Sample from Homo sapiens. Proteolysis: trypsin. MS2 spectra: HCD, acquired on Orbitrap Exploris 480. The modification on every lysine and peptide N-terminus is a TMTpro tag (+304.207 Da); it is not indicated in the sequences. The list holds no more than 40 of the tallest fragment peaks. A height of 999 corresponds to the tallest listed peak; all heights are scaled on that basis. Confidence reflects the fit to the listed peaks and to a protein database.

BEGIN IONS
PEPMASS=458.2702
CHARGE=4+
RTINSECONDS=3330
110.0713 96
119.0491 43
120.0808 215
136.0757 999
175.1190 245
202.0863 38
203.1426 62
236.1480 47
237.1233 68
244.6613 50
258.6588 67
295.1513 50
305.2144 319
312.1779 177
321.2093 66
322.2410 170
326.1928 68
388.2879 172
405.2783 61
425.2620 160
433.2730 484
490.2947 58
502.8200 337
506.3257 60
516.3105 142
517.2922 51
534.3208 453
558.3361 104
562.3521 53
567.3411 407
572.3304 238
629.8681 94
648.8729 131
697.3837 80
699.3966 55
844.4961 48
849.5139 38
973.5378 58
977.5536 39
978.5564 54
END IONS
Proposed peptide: QTYEKFLHR (high, 99%)
Molecular formula: C72[13C]14H134N18[15N]4O21 | Calculated mass: 1829.0445 Da | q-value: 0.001 | Measured neutral mass: 1829.052 Da | Order taken from the database: none
Ions assigned: 136.0757 (immonium Y), 433.2730 (b1), 534.3208 (b2), 567.3411 (y6²⁺), 502.8200 (y5²⁺), 305.2144 (whole tag), 175.1190 (y1), 572.3304 (y4), 120.0808 (immonium F), 312.1779 (y2), 425.2620 (y3), 516.3105 (b2-H2O), 648.8729 (y7²⁺), 558.3361 (y6-H2O²⁺), 110.0713 (immonium H), 629.8681 (b5²⁺), 697.3837 (b3), 405.2783 (a1), 506.3257 (a2), 699.3966 (y8²⁺), 562.3521 (internal-EK), 517.2922 (b2-NH3), 295.1513 (y2-NH3)